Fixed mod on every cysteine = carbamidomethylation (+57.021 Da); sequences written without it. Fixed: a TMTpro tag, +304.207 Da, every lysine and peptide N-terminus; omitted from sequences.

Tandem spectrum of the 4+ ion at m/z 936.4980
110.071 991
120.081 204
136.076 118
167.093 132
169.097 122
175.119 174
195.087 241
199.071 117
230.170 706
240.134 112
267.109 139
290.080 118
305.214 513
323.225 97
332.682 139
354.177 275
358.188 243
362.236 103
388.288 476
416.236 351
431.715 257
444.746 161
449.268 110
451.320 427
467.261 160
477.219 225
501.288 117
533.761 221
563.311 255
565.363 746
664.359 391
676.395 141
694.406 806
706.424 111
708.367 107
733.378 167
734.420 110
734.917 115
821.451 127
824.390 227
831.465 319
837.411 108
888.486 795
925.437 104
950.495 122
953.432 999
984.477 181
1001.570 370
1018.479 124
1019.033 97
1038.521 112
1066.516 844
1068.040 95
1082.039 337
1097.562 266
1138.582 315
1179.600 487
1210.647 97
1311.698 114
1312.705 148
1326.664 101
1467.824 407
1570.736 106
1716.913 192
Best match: GSNTCELIFEDCKIPAANILGHENK
Estimated probability: 99%
Lower-ranked matches: none close
Formula: C144[13C]21H267N37[15N]6O50S2
Bond coverage: 18 of 24
Protein match: Isovaleryl-CoA dehydrogenase, mitochondrial (IVD, P26440)
Residues whose order the peaks leave open: E10-D11, C12-K13, P15-I19
Peak identities: {"y1": 451.320, "y2": 565.363, "y3": 694.406, "y4": 831.465, "y4 2+": 416.236, "y5": 888.486, "y5 2+": 444.746, "y6": 1001.570, "y6 2+": 501.288, "y11": 1467.824, "y11 2+": 734.420, "b1": 362.236, "b2": 449.268, "b3": 563.311, "b4": 664.359, "b5": 824.390, "b6": 953.432, "b7": 1066.516, "b8": 1179.600, "b9": 1326.664, "b11": 1570.736, "b13 2+": 1082.039, "b14 2+": 1138.582, "y3-H2O": 676.395, "a6": 925.437, "a7": 1038.521, "internal GH-CO": 167.093, "internal PA": 169.097, "internal GH": 195.087, "internal PAA": 240.134, "internal HE": 267.109, "internal CE": 290.080, "internal PAAN": 354.177, "internal PAANI": 467.261, "internal CKI": 706.424, "internal DCK": 708.367, "internal DCKI": 821.451, "internal EDCK": 837.411, "Imm-H": 110.071, "Imm-F": 120.081, "whole tag": 305.214, "y11 2+ isotope": 734.917}

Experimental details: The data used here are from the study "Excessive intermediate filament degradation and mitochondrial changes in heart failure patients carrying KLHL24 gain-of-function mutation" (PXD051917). This sample is of Homo sapiens origin. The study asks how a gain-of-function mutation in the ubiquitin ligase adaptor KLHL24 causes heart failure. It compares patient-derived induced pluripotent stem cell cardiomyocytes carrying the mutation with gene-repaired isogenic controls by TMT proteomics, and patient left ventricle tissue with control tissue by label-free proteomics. Proteolysis: trypsin. Recorded with HCD fragmentation (instrument: Orbitrap Exploris 480).